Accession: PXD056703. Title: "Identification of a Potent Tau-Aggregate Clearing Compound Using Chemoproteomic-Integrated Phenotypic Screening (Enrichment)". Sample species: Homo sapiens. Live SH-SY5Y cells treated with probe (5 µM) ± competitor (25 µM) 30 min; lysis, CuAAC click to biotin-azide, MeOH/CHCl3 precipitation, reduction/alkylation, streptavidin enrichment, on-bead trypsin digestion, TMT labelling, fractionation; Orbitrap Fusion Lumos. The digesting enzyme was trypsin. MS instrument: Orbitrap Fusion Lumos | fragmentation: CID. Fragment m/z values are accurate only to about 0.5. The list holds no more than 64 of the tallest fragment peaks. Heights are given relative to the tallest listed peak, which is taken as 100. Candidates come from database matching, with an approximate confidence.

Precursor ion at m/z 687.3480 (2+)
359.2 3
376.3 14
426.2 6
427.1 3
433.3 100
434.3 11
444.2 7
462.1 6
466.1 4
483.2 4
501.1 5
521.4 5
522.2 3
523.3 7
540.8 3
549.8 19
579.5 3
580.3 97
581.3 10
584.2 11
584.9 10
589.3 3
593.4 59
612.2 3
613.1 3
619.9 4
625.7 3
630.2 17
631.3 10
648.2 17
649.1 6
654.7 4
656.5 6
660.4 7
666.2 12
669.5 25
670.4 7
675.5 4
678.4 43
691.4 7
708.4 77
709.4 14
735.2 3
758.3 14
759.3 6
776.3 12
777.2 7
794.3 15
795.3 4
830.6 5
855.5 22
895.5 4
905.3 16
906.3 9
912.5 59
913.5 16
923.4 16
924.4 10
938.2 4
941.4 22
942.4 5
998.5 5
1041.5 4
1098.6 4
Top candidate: STSGEGFQFGK[TMT6plex]
Confidence: 0.99
Mods: a TMT 6/10/11-plex tag on K11; Calculated monoisotopic mass: 1372.6826 Da; Precursor mass error: -0.8 ppm; Precursor neutral mass: 1372.681 Da; Residues the ladder does not order: S1-T2
Peak labels: 359.2 y1-NH3 | 376.3 y1 | 433.3 y2 | 434.3 y2 iso1 | 444.2 b5-H2O | 462.1 b5 | 521.4 y7²⁺ | 549.8 y8²⁺ | 580.3 y3 | 581.3 y3 iso1 | 593.4 y9²⁺ | 648.2 b7-H2O | 649.1 b7-H2O iso1 | 666.2 b7 | 678.4 p-H2O²⁺ | 691.4 y4-NH3 | 708.4 y4 | 709.4 y4 iso1 | 776.3 b8-H2O | 794.3 b8 | 795.3 b8 iso1 | 855.5 y5 | 895.5 y6-NH3 | 912.5 y6 | 913.5 y6 iso1 | 923.4 b9-H2O | 941.4 b9 | 942.4 b9 iso1 | 998.5 b10 | 1041.5 y7 | 1098.6 y8